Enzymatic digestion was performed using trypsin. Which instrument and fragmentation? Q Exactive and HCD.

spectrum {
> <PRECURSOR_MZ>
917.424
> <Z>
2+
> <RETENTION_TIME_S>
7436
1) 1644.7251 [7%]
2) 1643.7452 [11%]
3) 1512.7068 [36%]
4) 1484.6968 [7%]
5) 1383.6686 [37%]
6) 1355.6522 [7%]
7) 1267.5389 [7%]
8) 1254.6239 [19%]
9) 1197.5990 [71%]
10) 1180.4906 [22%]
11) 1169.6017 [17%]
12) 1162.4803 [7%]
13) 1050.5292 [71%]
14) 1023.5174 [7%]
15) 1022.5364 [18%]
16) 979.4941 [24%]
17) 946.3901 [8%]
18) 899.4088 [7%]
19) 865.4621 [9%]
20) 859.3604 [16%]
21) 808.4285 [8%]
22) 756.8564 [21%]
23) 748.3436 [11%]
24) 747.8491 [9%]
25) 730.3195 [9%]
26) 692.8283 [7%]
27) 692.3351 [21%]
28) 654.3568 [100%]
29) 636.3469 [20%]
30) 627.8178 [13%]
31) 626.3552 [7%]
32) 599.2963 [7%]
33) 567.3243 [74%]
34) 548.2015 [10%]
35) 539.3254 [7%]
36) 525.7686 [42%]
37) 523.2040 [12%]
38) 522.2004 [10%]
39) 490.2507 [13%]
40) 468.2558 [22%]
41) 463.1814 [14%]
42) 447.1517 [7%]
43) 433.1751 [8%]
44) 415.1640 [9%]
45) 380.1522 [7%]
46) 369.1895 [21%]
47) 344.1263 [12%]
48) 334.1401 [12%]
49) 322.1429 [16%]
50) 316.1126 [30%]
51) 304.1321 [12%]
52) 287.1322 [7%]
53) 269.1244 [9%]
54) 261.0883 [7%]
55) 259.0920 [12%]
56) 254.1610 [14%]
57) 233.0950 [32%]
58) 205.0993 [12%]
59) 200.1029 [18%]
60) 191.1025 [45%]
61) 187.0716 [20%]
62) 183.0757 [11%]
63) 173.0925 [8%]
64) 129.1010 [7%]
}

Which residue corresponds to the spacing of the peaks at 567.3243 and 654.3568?
Gap of 87.0325 observed, consistent with residue mass 87.0320 for serine (S).

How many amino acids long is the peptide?
The peptide has 18 residues.

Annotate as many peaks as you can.
173.0925 is y(2)-H2O | 187.0716 is int. GE | 191.1025 is y(2) | 205.0993 is int. MT-CO | 233.0950 is int. MT | 254.1610 is b(2) | 259.0920 is int. EE | 261.0883 is int. EM | 304.1321 is y(3)-H2O | 316.1126 is int. GEE | 322.1429 is y(3) | 334.1401 is int. FGE | 369.1895 is b(3) | 433.1751 is y(4)-H2O | 447.1517 is int. GEEM | 463.1814 is int. FGEE | 468.2558 is b(4) | 490.2507 is b(10)(2+) | 525.7686 is b(11)(2+) | 539.3254 is a(5) | 567.3243 is b(5) | 627.8178 is b(13)(2+) | 636.3469 is b(6)-H2O | 654.3568 is b(6) | 692.3351 is b(14)(2+) | 747.8491 is b(15)-H2O(2+) | 748.3436 is b(15)-NH3(2+) | 756.8564 is b(15)(2+) | 808.4285 is b(8) | 979.4941 is b(10) | 1022.5364 is a(11) | 1050.5292 is b(11) | 1162.4803 is y(12)-H2O | 1169.6017 is a(12) | 1180.4906 is y(12) | 1197.5990 is b(12) | 1254.6239 is b(13) | 1383.6686 is b(14) | 1512.7068 is b(15) | 1643.7452 is b(16)

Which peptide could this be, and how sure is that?
RPDVVSPGGNAFGEEMTA (0.99)

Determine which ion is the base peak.
m/z 654.3568 is labelled b(6), which refers to the first 6 residues (RPDVVS), charge 1+.

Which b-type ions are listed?
b2, b3, b4, b5, b6, b8, b10, b11, b12, b13, b14, b15 and b16.

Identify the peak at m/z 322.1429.
The ion y(3) gives the peak at m/z 322.1429; it corresponds to the last 3 residues (MTA), charge 1+.